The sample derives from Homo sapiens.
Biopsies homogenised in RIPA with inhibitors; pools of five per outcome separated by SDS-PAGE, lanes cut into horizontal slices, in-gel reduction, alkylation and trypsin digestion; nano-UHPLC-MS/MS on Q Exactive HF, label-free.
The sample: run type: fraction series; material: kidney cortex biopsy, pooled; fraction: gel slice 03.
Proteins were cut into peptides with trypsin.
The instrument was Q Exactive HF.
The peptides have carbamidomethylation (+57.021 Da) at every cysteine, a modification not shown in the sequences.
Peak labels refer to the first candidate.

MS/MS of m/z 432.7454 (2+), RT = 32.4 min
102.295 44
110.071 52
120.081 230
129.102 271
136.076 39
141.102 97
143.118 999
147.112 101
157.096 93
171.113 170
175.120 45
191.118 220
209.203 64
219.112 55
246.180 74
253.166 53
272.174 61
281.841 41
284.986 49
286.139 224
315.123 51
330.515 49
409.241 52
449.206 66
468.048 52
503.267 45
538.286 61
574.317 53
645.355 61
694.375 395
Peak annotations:
- y1+ +K, 147.112
- y2+ +V, 246.180
- y3+ +Y, 409.241
- y4+ +E, 538.286
- y6+ +GV, 694.375
- b2+ +AV, 171.113
- y1-H2O+, 129.102
- a2+, 143.118
- internal VG, 157.096
- internal GVE, 286.139
- imm. Y, 136.076
Assignment: AVGVEYVK - almost certain
Modifications: none
Calculated monoisotopic mass: 863.4753 Da
Error: +1.1 ppm
Intensity explained: 64%
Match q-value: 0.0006
Neutral mass: 863.476 Da